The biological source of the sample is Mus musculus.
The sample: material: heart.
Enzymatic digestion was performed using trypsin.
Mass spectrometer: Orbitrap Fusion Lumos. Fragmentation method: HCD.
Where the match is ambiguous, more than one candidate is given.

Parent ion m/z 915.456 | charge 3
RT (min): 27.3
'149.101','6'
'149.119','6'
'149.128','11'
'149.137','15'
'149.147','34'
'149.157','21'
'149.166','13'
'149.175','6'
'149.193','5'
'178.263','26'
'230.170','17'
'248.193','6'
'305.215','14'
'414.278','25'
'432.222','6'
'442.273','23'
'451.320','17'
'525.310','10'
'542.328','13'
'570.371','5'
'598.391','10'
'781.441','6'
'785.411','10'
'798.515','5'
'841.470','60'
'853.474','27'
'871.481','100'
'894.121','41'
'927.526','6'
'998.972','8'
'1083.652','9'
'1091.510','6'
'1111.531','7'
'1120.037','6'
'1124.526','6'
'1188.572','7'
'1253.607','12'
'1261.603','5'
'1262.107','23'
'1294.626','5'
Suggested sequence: (tmtpro)-HM(ox)VNEEDENQDRETVFK(tmtpro)
Conf.: fairly high, 90%
Modifications: a TMTpro tag on the N-terminus, oxidation on M2 and a TMTpro tag on K17 | Chemical formula: C103[13C]14H184N28[15N]4O41S | Calculated mass: 2743.3369 Da | Bonds covered: 6 of 16 | Source protein: Nexilin (Nexn, Q7TPW1) | Taxon: Mus musculus | Neutral mass: 2743.346 Da | Order not fixed by the main ion series: M2-D7, E8-D11, R12-E13, T14-V15
Fragment matches: intact tag = 305.215, a1 = 414.278, b1 = 442.273, y1 = 451.320, b2-CH4SO = 525.310, y6++ = 542.328, y2 = 598.391, y10++ = 785.411, y4 = 798.515, precursor-CH4SO+++ = 894.121, y6 = 1083.652, b7-CH4SO = 1111.531